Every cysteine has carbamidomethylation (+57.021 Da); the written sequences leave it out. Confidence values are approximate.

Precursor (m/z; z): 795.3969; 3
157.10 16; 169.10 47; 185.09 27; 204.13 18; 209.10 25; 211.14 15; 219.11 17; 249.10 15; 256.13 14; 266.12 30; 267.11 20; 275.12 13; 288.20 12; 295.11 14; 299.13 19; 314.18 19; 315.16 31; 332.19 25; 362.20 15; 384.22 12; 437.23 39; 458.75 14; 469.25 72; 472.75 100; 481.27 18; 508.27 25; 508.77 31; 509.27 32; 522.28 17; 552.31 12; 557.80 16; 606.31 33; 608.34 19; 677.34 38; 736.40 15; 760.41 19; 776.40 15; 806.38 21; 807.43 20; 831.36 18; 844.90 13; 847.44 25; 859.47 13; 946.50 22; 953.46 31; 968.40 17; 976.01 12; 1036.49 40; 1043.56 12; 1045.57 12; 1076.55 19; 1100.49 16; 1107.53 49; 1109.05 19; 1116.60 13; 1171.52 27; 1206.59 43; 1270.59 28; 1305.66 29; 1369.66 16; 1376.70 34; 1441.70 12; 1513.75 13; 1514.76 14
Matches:
1. APSGGPLVQHAVVAM[+15.9949]FEAHHQGK (confidence 99%)
PTMs: oxidation on M15
Chemical formula: C105H162N32O30S
Mass error: -7.0 ppm
Protein's organism: Flavobacterium johnsoniae
Observed mass: 2383.169 Da
Order not fixed by the main ion series: A1-P2, G4-Q9, G22-K23
Peak identities: b_2 169.10 | y_2 204.13 | b_3 256.13 | int PSGG 299.13 | y_3-H2O 314.18 | y_3-NH3 315.16 | y_3 332.19 | y_4 469.25 | b_10^2 472.75 | b_11^2 508.27 | b_11^2 iso1 508.77 | int PSGGPL 509.27 | b_12^2 557.80 | y_5 606.31 | y_6 677.34 | y_7 806.38 | b_9 807.43 | y_15-NH3^2 844.90 | y_8 953.46 | y_9-CH4SO 1036.49 | y_9 1100.49 | y_10-CH4SO 1107.53 | y_10 1171.52 | y_11-CH4SO 1206.59 | y_11 1270.59 | y_12-CH4SO 1305.66 | y_12 1369.66 | y_13-CH4SO 1376.70 | y_14-CH4SO 1513.75 | y_14-CH4SO iso1 1514.76

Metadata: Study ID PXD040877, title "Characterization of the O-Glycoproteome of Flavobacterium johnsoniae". Taxonomy: Flavobacterium johnsoniae UW101. Experimental condition: strain: UW101; material: soluble fraction; extract: SDS-PAGE gel bands, trypsin digest. Protease used: trypsin. Instrument = Orbitrap Fusion Lumos.